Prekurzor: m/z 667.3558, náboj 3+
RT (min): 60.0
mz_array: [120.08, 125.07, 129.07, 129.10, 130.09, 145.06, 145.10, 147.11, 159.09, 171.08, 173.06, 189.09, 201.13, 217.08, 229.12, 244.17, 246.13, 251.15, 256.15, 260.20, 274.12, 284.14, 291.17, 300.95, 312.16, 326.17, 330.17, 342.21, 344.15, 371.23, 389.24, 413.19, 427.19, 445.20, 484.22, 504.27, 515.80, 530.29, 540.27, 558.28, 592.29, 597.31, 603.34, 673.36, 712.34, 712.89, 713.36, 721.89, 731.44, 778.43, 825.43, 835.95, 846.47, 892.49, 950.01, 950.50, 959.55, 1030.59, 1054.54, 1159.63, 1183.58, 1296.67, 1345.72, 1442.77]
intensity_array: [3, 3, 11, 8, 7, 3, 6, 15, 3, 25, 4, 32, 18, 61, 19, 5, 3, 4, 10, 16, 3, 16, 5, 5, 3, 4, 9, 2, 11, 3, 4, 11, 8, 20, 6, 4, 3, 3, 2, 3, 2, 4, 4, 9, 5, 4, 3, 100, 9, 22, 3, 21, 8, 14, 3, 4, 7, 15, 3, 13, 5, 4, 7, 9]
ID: TDIDLPWEALDKVDEIK
Probability: 99%
PTMs: none
Elemental formula: C90H142N20O31
Calculated mass: 1999.0150 Da
Precursor error: +15.3 ppm
Share of listed intensity explained: 85%
Cleavages seen: 16 of 16
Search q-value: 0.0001
Order not shown by the fragments: none
Peak assignments: 129.10 y1-H2O, 130.09 y1-NH3, 147.11 y1, 159.09 imm. W, 189.09 a2, 201.13 int DI-CO, 217.08 b2, 229.12 int DI, 256.15 int PW-CO, 260.20 y2, 284.14 int PW, 312.16 b3-H2O, 326.17 int DLP, 330.17 b3, 342.21 int IDL, 344.15 int DID, 371.23 y3-H2O, 389.24 y3, 413.19 int PWE, 427.19 b4-H2O, 445.20 b4, 484.22 int PWEA, 504.27 y4, 515.80 y9^2+, 530.29 a5, 540.27 b5-H2O, 558.28 b5, 597.31 int PWEAL, 603.34 y5, 673.36 y11^2+, 712.34 int PWEALD, 712.89 y12-H2O^2+, 721.89 y12^2+, 731.44 y6, 778.43 y13^2+, 835.95 y14^2+, 846.47 y7, 892.49 y15^2+, 950.01 y16^2+, 950.50 y16^2+ M+1, 959.55 y8, 1030.59 y9, 1159.63 y10, 1345.72 y11, 1442.77 y12

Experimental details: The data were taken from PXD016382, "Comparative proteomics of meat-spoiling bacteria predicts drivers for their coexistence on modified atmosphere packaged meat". Sample conditions: material: bacterial cells; medium: meat simulation medium; time: exponential growth phase. The digesting enzyme was trypsin. Instrument used: Q Exactive HF-X. Fragmentation used: HCD.